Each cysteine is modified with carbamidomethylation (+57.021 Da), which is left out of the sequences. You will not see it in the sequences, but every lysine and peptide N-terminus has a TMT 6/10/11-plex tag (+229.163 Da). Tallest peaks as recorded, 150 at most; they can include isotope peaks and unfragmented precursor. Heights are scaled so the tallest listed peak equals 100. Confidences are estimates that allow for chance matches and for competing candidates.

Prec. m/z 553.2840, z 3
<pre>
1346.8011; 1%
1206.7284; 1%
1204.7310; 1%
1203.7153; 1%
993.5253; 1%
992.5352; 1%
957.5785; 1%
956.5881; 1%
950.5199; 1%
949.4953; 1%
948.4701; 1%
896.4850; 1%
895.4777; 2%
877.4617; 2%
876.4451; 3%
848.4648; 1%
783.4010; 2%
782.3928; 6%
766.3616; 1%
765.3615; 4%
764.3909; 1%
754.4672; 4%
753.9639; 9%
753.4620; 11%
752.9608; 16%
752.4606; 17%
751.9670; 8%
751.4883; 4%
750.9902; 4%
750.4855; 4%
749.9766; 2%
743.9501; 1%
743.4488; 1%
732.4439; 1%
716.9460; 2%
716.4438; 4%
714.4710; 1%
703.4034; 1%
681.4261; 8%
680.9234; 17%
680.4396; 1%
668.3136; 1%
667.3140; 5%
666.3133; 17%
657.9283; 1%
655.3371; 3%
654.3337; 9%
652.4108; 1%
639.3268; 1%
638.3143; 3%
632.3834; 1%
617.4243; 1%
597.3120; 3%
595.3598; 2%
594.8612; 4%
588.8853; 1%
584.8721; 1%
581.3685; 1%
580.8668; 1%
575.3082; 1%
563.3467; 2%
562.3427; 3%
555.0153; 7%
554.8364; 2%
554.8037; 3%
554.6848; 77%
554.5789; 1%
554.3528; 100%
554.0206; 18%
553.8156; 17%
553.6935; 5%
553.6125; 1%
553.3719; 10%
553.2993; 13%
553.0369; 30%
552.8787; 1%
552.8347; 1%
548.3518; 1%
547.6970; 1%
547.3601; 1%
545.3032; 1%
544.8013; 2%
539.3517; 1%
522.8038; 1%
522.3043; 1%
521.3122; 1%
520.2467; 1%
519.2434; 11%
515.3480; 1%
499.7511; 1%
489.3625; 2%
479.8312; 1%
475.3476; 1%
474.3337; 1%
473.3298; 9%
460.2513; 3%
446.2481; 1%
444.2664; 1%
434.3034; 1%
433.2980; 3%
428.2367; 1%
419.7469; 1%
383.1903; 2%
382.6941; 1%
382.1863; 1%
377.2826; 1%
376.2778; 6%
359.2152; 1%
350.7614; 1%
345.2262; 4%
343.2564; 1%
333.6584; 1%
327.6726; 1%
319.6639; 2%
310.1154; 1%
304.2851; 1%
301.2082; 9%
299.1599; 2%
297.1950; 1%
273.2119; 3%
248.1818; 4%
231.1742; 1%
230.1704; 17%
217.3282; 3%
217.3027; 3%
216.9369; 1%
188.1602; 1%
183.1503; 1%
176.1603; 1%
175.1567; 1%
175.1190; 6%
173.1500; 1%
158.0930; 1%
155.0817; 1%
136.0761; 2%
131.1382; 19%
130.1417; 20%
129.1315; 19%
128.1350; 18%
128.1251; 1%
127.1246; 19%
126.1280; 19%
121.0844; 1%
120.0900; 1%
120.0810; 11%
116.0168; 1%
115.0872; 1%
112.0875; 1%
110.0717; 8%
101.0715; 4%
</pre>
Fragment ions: 175.12: y1, 345.23: y3, 460.25: y4, 597.31: y5, 299.16: y5++, 654.33: y6, 327.67: y6++, 782.39: y7, 895.48: y8, 992.54: y9, 359.22: b1, 519.24: b2, 666.31: b3, 876.45: b5, 158.09: y1-NH3, 764.39: y7-H2O, 765.36: y7-NH3, 382.69: y7-H2O++, 383.19: y7-NH3++, 877.46: y8-H2O, 638.31: a3, 310.12: GHD internal, 101.07: Q immonium, 110.07: H immonium, 112.09: R-NH3 immonium, 120.08: F immonium, 230.17: whole tag, 126.13: reporter ion, 127.12: reporter ion, 128.13: reporter ion, 128.14: reporter ion, 129.13: reporter ion, 130.14: reporter ion, 131.14: reporter ion, 121.08: F immonium isotope, 231.17: whole tag isotope, 520.25: b2 isotope, 655.34: y6 isotope, 667.31: b3 isotope, 668.31: b3 2nd isotope, 766.36: y7-NH3 isotope, 783.40: y7 isotope, 896.49: y8 isotope
Peptide call: ECFPLQGHDVAR
Confidence in the match: firm
Modifications: only the fixed ones
Molecular formula: C69[13C]4H113N20[15N]O21S
Matched intensity: 33%
Bonds covered: 10 of 11
From protein: Mitochondrial GTPase 1 (Mtg1, E9PTB3)
Location: 17-28
Species: Rattus norvegicus
Measured neutral mass: 1656.830 Da
Order not fixed by the main ion series: V10-A11

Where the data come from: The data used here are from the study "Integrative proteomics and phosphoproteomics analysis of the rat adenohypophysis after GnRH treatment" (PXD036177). Material from Rattus norvegicus was analysed. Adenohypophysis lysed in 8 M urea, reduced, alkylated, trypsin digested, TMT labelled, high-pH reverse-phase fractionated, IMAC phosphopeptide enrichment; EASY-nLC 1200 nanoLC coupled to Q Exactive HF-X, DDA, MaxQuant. The protease used was trypsin. Ion dissociation was performed by HCD.